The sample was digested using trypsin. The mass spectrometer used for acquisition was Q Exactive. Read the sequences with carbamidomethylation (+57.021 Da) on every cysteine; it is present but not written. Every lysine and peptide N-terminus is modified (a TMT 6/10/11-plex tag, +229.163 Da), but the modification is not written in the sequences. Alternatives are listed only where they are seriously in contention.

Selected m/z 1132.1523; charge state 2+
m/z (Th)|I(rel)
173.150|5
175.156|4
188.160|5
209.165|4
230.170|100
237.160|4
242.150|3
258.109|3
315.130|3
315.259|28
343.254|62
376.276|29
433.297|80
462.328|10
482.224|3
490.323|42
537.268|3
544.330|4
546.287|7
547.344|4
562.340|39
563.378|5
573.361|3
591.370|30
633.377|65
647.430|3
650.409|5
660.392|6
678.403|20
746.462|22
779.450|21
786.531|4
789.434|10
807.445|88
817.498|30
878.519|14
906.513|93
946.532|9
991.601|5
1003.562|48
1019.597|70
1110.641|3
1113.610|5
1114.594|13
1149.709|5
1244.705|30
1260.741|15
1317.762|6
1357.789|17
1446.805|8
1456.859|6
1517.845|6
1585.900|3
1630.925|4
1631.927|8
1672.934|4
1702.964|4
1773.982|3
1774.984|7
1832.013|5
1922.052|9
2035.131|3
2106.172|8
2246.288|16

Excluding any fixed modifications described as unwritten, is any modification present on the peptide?
No, none.

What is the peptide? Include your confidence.
LFTSEVILQGEAIAEGK (secure)

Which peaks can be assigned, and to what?
whole tag = 230.170; internal LQ = 242.150; internal GEA = 258.109; internal QGE = 315.130; a1 = 315.259; b1 = 343.254; y1 = 376.276; y2 = 433.297; a2 = 462.328; b2 = 490.323; y3-H2O = 544.330; y3 = 562.340; a3 = 563.378; b3-H2O = 573.361; b3 = 591.370; y4 = 633.377; a4 = 650.409; b4-H2O = 660.392; b4 = 678.403; y5 = 746.462; a5 = 779.450; b5-H2O = 789.434; b5 = 807.445; y6 = 817.498; a6 = 878.519; b6 = 906.513; y7 = 946.532; a7 = 991.601; y8 = 1003.562; b7 = 1019.597; y9-H2O = 1113.610; y9-NH3 = 1114.594; y10 = 1244.705; b9 = 1260.741; b10 = 1317.762; y11 = 1357.789; b11 = 1446.805; y12 = 1456.859; b12 = 1517.845; y13 = 1585.900; b13 = 1630.925; y14 = 1672.934; y15 = 1773.982

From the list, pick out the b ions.
b1, b2, b3, b4, b5, b6, b7, b9, b10, b11, b12 and b13.

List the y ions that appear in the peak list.
y1, y2, y3, y4, y5, y6, y7, y8, y10, y11, y12, y13, y14 and y15.